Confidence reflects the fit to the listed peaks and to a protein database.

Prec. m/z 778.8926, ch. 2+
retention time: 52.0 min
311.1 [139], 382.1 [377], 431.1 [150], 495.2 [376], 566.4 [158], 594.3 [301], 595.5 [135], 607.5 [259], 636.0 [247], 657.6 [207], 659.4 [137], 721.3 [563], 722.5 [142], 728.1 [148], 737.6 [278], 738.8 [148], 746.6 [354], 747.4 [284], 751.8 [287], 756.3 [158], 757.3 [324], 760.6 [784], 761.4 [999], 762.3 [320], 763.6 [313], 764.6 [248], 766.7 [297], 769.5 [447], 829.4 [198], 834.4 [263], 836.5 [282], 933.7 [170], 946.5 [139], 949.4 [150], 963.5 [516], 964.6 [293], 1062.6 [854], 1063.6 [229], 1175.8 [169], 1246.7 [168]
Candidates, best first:
- M(+15.99)YAIVEINGQQFK (99%)
PTMs: oxidation on M1 | Monoisotopic mass: 1555.7705 Da | Precursor error: +0.1 ppm | Explained intensity: 46% | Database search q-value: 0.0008 | Neutral mass: 1555.771 Da | Residues whose order the peaks leave open: M1-Y2, G9-K13
Annotation: 311.1 b2+; 382.1 b3+; 495.2 b4+; 594.3 b5+; 595.5 b5+ 13C; 607.5 y5+; 721.3 y6+; 769.5 p-H2O++; 834.4 y7+; 836.5 b7+; 946.5 y8-NH3+; 963.5 y8+; 964.6 y8+ 13C; 1062.6 y9+; 1063.6 y9+ 13C; 1175.8 y10+; 1246.7 y11+

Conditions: The proteins had been digested by trypsin. Fragmentation by CID; spectra measured on LTQ Orbitrap Velos. Expect fragment mass errors of up to 0.5 m/z.